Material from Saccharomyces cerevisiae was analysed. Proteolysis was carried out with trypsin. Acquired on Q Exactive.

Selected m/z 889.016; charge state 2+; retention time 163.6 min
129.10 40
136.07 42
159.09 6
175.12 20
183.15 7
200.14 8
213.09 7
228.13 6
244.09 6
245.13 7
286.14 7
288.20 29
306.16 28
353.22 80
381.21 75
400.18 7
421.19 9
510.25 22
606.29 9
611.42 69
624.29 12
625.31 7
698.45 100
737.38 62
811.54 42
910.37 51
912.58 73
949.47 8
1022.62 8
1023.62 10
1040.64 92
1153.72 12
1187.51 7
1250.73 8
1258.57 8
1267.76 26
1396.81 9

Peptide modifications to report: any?
Yes: cyclisation to pyroglutamate on the N-terminus.

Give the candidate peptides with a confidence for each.
1. (-17.03)-QIGVENLQTLSPLILR	99%

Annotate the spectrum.
y1 = 175.12; int. NL-CO = 200.14; int. NL = 228.13; int. EN = 244.09; int. GVE = 286.14; y2 = 288.20; a4 = 353.22; b4 = 381.21; int. GVEN = 400.18; b5 = 510.25; b6-H2O = 606.29; y5 = 611.42; b6 = 624.29; y6 = 698.45; b7 = 737.38; y7 = 811.54; y8 = 912.58; b9-NH3 = 949.47; y9-H2O = 1022.62; y9-NH3 = 1023.62; y9 = 1040.64; y10 = 1153.72; y11-NH3 = 1250.73; y11 = 1267.76; y12 = 1396.81

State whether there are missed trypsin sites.
No, none.